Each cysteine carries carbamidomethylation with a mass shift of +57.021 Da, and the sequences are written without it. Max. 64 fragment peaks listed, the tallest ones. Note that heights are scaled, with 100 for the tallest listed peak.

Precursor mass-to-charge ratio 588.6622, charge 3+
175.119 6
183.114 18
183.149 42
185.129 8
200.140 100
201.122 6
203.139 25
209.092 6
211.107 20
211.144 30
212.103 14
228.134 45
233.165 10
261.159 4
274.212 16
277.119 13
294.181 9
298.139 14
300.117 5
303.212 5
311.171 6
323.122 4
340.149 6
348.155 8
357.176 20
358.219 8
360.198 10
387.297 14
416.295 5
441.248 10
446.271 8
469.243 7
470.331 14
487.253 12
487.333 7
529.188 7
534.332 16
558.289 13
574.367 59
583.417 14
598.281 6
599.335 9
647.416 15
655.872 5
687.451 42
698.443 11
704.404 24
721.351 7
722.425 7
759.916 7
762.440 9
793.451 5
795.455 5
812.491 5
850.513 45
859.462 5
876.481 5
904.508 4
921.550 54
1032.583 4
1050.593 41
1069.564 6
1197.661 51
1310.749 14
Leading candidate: NLEPLFEAYISALRK
How sure: almost certain, 99%
Formula: C82H130N20O23; Precursor mass error: +1.7 ppm; Explained intensity: 71%; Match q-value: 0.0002; Protein match: Keratin 4 (KRT4, M3Y5M4); Observed mass: 1762.965 Da; Residues the ladder does not order: N1-L2, R14-K15
Marked peaks:
303.212: y2
416.295: y3
487.333: y4
574.367: y5
687.451: y6
850.513: y7
921.550: y8
1050.593: y9
1197.661: y10
599.335: y10 2+
1310.749: y11
655.872: y11 2+
704.404: y12 2+
228.134: b2
357.176: b3
1032.583: y9-H2O
759.916: y13-H2O 2+
211.107: b2-NH3
340.149: b3-NH3
200.140: a2
183.114: internal IS-H2O
183.149: internal PL-CO
185.129: internal AL
201.122: internal IS
211.144: internal PL
233.165: internal LF-CO
261.159: internal LF
277.119: internal FE
348.155: internal FEA
487.253: internal EPLF
558.289: internal PLFEA
721.351: internal PLFEAY

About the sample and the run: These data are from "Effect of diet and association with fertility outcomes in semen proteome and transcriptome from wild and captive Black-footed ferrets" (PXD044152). The biological source of the sample is Mustela nigripes. Semen from wild and captive black-footed ferrets kept on different diets (wild prairie dog diet, control horsemeat diet, vitamin E supplemented diet, carcass diet) was profiled by proteomics and transcriptomics to explore links between diet, captivity and fertility. For proteomics, semen from animals of the same diet group was pooled because protein amounts were small. The sample: material: semen (pooled by diet group); method: C18 nanoLC 60 min, Orbitrap Exploris 480, data-dependent acquisition. The peptides come from proteins digested with trypsin.